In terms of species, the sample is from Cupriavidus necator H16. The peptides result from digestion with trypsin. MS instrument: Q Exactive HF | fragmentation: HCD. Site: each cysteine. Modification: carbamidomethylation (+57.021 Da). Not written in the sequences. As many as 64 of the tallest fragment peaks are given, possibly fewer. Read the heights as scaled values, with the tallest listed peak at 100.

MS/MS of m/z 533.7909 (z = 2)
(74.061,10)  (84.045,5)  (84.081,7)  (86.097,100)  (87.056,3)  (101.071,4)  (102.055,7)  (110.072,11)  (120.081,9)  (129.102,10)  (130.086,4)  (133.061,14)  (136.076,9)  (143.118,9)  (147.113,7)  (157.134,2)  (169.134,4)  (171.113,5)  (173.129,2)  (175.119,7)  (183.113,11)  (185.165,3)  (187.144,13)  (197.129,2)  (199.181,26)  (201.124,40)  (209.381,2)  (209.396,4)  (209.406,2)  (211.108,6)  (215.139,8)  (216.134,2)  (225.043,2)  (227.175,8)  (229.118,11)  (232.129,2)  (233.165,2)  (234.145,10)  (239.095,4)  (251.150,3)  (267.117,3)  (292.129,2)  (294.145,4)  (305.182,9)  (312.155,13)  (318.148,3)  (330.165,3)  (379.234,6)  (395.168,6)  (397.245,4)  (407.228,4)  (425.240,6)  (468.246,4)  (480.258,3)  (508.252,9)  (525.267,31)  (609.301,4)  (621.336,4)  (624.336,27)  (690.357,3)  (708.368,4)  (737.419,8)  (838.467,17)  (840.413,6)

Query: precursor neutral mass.
Multiplying (m/z − 1.00728) by 2 gives a neutral mass of 1065.567 Da.

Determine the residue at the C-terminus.
Lysine, K.

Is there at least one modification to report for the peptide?
No, none.

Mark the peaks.
147.113: y1 +K
234.145: y2 +S
305.182: y3 +A
468.246: y4 +Y
525.267: y5 +G
624.336: y6 +V
737.419: y7 +L
838.467: y8 +T
229.118: b2 +EV
330.165: b3 +T
129.102: y1-H2O
130.086: y1-NH3
216.134: y2-H2O
211.108: b2-H2O
312.155: b3-H2O
425.240: b4-H2O
102.055: a1
201.124: a2
187.144: internal TL-CO
197.129: internal TL-H2O
215.139: internal TL
292.129: internal GYA
74.061: imm T
84.045: imm E-H2O
84.081: imm K-NH3
86.097: imm L/I
136.076: imm Y

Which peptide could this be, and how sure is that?
EVTLVGYASK
Reliability: 99%

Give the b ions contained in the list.
b2 and b3.

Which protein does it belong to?
Uncharacterized protein (H16_B2180, Q0JZ62), residues 93 to 102.

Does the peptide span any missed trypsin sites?
The peptide contains none.